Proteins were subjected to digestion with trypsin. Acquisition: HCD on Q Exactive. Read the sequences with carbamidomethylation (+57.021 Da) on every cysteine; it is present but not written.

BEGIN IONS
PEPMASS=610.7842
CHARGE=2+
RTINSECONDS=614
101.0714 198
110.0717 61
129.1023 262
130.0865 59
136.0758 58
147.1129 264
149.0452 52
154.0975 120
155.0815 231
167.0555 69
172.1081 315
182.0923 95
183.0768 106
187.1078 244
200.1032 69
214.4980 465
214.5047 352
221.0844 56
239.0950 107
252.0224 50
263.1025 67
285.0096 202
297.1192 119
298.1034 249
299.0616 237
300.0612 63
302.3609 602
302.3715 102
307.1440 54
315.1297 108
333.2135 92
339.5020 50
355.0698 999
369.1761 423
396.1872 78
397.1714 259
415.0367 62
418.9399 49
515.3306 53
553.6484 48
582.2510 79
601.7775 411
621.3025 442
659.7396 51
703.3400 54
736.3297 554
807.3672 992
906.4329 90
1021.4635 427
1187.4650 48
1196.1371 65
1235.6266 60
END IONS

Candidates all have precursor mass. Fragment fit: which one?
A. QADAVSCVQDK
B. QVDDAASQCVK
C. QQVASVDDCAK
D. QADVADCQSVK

Best fit: D
How many b and y ions does each candidate match? 6 for A, 2 for B, 1 for C and 9 for D.

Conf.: very high, 99%
Ions assigned:
101.0714  a1
129.1023  y1-H2O
130.0865  y1-NH3
147.1129  y1
172.1081  a2
182.0923  b2-H2O
183.0768  b2-NH3
187.1078  internal SV
200.1032  b2
297.1192  b3-H2O
298.1034  b3-NH3
315.1297  b3
333.2135  y3
396.1872  b4-H2O
397.1714  b4-NH3
582.2510  b6-H2O
601.7775  prec-H2O++
621.3025  y5
736.3297  y6
807.3672  y7
906.4329  y8
1021.4635  y9